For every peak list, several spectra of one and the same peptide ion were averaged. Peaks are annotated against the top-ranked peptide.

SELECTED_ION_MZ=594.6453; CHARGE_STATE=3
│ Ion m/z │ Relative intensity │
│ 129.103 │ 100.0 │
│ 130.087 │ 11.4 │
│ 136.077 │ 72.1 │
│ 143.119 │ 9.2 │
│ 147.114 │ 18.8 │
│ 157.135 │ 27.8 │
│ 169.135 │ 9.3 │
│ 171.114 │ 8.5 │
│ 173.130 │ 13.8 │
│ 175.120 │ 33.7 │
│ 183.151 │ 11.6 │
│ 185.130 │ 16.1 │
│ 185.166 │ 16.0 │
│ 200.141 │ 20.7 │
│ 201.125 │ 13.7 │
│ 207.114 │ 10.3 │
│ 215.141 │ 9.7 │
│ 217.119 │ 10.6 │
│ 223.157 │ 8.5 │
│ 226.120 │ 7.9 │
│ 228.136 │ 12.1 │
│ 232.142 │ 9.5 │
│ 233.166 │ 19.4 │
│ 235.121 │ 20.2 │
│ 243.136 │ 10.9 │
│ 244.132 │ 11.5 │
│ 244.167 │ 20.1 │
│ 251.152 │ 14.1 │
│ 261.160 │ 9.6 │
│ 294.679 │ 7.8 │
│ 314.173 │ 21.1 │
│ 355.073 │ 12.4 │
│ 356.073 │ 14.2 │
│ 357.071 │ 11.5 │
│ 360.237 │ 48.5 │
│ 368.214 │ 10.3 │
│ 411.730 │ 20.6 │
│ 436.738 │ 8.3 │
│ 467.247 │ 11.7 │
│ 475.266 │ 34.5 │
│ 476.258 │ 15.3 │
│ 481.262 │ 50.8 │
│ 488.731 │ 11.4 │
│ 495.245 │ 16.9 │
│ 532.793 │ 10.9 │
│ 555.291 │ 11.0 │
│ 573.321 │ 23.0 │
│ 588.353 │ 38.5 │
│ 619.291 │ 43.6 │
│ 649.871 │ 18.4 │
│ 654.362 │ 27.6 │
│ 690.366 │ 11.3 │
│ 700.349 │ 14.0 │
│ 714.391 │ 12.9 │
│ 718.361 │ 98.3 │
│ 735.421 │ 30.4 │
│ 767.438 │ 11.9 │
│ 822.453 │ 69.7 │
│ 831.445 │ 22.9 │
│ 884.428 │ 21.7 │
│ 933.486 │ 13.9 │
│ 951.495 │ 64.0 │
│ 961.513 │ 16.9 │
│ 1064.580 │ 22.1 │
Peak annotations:
143.119 → internal AV-CO
171.114 → internal AV
175.120 → y1
215.141 → internal IE-CO
228.136 → internal GAV
232.142 → y2
233.166 → internal FL-CO
243.136 → internal IE
244.132 → internal DK
261.160 → internal FL
294.679 → y5 2+
360.237 → y3
368.214 → y6 2+
411.730 → y7 2+
467.247 → y8-H2O 2+
475.266 → y4
532.793 → y9 2+
555.291 → b7-CH4SO
573.321 → y10-H2O 2+
588.353 → y5
619.291 → b7
654.362 → b8-CH4SO
690.366 → a8
700.349 → b8-H2O
718.361 → b8
735.421 → y6
767.438 → b9-CH4SO
822.453 → y7
831.445 → b9
933.486 → y8-H2O
951.495 → y8
1064.580 → y9
Match: KGM[Oxidation]ASGAVIESFLDKGR
Match confidence: 99%
Runners-up: none close
Mods: oxidation on M3
Chemical formula: C76H128N22O25S
Explained intensity: 54%
Backbone bonds with an ion: 10 of 16
Protein's organism: Escherichia coli

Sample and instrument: In terms of species, the sample is from Escherichia coli. Fragment ions were generated by HCD.